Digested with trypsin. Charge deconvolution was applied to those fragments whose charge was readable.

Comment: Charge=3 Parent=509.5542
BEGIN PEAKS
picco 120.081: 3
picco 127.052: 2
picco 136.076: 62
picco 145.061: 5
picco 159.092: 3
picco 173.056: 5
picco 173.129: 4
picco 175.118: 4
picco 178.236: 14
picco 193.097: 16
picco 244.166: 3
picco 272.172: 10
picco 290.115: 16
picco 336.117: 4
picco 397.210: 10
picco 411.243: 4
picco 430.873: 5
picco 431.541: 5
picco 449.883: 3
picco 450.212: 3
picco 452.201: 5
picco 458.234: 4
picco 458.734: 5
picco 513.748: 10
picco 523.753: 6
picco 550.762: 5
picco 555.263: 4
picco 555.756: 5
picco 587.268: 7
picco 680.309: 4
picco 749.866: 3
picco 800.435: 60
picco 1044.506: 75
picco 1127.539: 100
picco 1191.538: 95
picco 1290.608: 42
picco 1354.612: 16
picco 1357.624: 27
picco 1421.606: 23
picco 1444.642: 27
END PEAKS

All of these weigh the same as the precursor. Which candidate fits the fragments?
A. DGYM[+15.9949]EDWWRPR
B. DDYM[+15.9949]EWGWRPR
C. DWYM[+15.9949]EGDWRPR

Pick A, DGYM[+15.9949]EDWWRPR.

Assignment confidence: 0.99
Ion assignments:
Imm-Y 136.076
a2 145.061
Imm-W 159.092
b2 173.056
y1 175.118
y2 272.172
b3 336.117
y3-NH3 411.243
y6(2+) 458.234
y7-H2O(2+) 513.748
y8-H2O(2+) 587.268
y5 800.435
y7 1044.506
y8-CH4SO 1127.539
y8 1191.538
y9-CH4SO 1290.608
y9 1354.612